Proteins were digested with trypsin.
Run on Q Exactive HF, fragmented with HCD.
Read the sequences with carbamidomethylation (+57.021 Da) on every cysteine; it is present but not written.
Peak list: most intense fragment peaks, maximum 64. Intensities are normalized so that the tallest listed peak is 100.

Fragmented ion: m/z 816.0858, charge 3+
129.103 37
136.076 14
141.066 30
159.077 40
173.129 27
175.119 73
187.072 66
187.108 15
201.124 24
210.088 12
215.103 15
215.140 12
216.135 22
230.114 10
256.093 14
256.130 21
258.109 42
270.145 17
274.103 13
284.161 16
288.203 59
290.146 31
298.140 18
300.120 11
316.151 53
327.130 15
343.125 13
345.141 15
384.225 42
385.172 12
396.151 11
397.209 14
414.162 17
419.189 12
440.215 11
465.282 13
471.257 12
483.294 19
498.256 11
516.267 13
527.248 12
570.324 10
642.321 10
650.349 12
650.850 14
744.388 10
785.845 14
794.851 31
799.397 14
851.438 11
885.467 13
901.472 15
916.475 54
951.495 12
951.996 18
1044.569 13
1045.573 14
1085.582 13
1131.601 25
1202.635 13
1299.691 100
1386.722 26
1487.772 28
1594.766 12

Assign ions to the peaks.
175.119 (y1 +R), 290.146 (y2 +D), 419.189 (y3 +E), 916.475 (y8), 1044.569 (y9 +K), 1131.601 (y10 +S), 1202.635 (y11 +A), 1299.691 (y12 +P), 650.349 (y12++), 1386.722 (y13 +S), 1487.772 (y14 +T), 744.388 (y14++), 851.438 (y16++ +DV), 951.495 (y18++ +TV), 187.072 (b2 +AD), 258.109 (b3 +A), 345.141 (b4 +S), 799.397 (y7-H2O), 327.130 (b4-H2O), 414.162 (b5-H2O), 527.248 (b6-H2O), 159.077 (a2), 230.114 (a3), 173.129 (internal SL-CO), 187.108 (internal VD-CO), 201.124 (internal SL), 215.103 (internal VD), 215.140 (internal LT), 216.135 (internal SK), 256.093 (internal DAS-H2O), 256.130 (internal SPA), 274.103 (internal DAS), 298.140 (internal TVD-H2O), 316.151 (internal TVD), 384.225 (internal PASK), 483.294 (internal PASKV), 650.850 (y12++ 13C), 951.996 (y18++ 13C), 1045.573 (y9 13C)

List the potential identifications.
- ADASSLTVDVTSPASKVPTTVEDR - secure